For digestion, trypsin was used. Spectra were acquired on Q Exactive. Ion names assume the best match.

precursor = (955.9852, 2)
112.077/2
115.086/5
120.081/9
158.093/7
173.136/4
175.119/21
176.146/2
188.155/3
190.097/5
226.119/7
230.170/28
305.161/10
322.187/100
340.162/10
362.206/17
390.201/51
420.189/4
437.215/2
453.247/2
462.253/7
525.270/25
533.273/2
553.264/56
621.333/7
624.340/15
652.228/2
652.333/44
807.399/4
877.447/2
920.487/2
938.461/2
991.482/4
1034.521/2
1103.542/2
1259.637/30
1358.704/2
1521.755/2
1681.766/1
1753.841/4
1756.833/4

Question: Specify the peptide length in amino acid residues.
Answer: 14 residues.

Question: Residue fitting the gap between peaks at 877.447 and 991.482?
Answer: The match is asparagine (N): gap 114.035, residue mass 114.043.

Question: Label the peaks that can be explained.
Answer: 175.12: y1; 322.19: y2; 437.22: y3; 621.33: y5; 807.40: y7; 920.49: y8; 1034.52: y9; 1259.64: y11; 1358.70: y12; 390.20: b1; 553.26: b2; 652.33: b3; 877.45: b5; 991.48: b6; 158.09: y1-NH3; 305.16: y2-NH3; 420.19: y3-NH3; 533.27: y4-NH3; 362.21: a1; 525.27: a2; 624.34: a3; 226.12: int PQ; 340.16: int PQN; 453.25: int PQNL; 120.08: imm. F; 230.17: whole tag

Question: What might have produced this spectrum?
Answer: [+229.1629]-C[+57.0215]YVPQNLGEALDFR (prob. 99%)

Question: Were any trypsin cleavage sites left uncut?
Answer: No, none.